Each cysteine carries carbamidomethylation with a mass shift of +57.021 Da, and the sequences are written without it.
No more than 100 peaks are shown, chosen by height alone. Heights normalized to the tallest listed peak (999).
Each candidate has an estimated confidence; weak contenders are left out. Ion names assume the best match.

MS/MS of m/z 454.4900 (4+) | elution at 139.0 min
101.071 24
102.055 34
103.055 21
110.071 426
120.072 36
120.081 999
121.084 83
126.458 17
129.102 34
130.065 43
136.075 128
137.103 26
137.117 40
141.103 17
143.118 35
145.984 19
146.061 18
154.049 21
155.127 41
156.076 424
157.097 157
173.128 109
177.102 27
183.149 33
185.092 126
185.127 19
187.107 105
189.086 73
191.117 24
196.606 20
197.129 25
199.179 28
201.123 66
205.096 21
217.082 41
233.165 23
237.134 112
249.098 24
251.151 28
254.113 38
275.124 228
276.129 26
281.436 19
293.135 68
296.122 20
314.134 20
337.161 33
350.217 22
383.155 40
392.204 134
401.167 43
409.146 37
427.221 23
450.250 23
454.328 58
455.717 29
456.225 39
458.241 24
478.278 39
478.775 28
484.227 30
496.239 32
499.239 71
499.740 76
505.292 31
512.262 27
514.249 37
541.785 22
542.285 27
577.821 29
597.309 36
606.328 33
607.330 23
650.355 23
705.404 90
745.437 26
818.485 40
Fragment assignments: 101.071 is imm Q | 102.055 is imm E | 110.071 is imm H | 120.081 is imm F | 121.084 is imm F+i | 156.076 is y1 | 157.097 is a2 | 173.128 is int VT-CO | 185.092 is b2 | 189.086 is int SE-CO | 196.606 is y3^2 | 201.123 is int VT | 217.082 is int SE | 237.134 is int VH | 251.151 is int HI | 254.113 is b3-H2O | 275.124 is y2-H2O | 276.129 is y2-H2O+i | 293.135 is y2 | 296.122 is int PSE-H2O | 314.134 is int PSE | 337.161 is int AQH | 350.217 is int HIV | 383.155 is b4-H2O | 392.204 is y3 | 401.167 is b4 | 427.221 is int PSEL | 478.278 is y8^2 | 478.775 is y8^2+i | 484.227 is int FAQH | 496.239 is b5-H2O | 499.239 is b9^2 | 499.740 is b9^2+i | 505.292 is y4 | 514.249 is b5 | 577.821 is y10^2 | 606.328 is y5 | 607.330 is y5+i | 705.404 is y6 | 818.485 is y7
Suggested sequence: SPSELFAQHIVTIVHH, probability 90%
Mods: none
Formula: C83H127N23O23
Bond coverage: 12 of 15
Species: Homo sapiens
Measured neutral mass: 1813.931 Da
Stretches of unproven order: S1-P2, S3-E4, A7-Q8

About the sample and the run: This one is from Homo sapiens. Fragmentation = HCD.